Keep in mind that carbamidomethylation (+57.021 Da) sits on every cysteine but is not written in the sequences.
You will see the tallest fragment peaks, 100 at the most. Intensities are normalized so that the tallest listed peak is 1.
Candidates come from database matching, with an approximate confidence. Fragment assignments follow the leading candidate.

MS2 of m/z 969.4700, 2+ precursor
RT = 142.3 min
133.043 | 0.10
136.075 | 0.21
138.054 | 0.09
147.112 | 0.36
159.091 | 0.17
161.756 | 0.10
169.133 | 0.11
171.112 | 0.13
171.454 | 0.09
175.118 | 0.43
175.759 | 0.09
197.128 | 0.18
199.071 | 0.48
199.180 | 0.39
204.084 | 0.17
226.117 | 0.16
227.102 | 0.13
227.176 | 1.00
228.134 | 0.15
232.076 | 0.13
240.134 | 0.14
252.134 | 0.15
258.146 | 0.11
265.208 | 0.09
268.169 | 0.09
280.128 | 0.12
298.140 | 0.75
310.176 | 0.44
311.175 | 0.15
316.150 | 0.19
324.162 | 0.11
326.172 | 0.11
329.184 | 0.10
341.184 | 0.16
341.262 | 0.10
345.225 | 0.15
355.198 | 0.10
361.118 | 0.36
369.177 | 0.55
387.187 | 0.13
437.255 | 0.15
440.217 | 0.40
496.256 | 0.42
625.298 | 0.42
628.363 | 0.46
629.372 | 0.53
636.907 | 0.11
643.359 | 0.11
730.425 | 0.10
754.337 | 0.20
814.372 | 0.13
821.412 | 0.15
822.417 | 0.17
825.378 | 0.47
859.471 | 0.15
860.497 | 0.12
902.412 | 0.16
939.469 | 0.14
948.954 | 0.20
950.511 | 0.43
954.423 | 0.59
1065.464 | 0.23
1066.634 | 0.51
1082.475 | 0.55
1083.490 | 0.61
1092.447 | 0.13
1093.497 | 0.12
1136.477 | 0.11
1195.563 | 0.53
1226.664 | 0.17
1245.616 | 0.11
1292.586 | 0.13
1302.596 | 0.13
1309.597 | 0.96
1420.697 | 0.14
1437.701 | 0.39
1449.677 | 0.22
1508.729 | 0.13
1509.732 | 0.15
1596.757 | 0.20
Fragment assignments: 147.11 -> y1 +K | 310.18 -> y2 +Y | 496.26 -> y3 +W | 625.30 -> y4 +E | 754.34 -> y5 +E | 825.38 -> y6 +A | 954.42 -> y7 +E | 1082.48 -> y8 +Q | 1195.56 -> y9 +L | 1309.60 -> y10 +N | 316.15 -> b3 +ESV | 387.19 -> b4 +A | 1292.59 -> y10-17 | 199.07 -> b2-18 | 298.14 -> b3-18 | 369.18 -> b4-18 | 440.22 -> b5-18 | 171.11 -> int VA | 228.13 -> int NL | 240.13 -> int SVA-18 | 258.15 -> int SVA | 329.18 -> int SVAA | 136.08 -> imm. Y | 159.09 -> imm. W
Peptide candidates: {"ESVAAK(carb)NLQEAEEWYK": "near certain"}
PTMs: carbamylation on K6
Molecular formula: C85H128N22O30
Calculated mass: 1936.9167 Da
Share of listed intensity explained: 43%
Residues whose order the peaks leave open: E1-V3, A5-K6

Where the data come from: Sample from Homo sapiens. Fragmentation was done with HCD.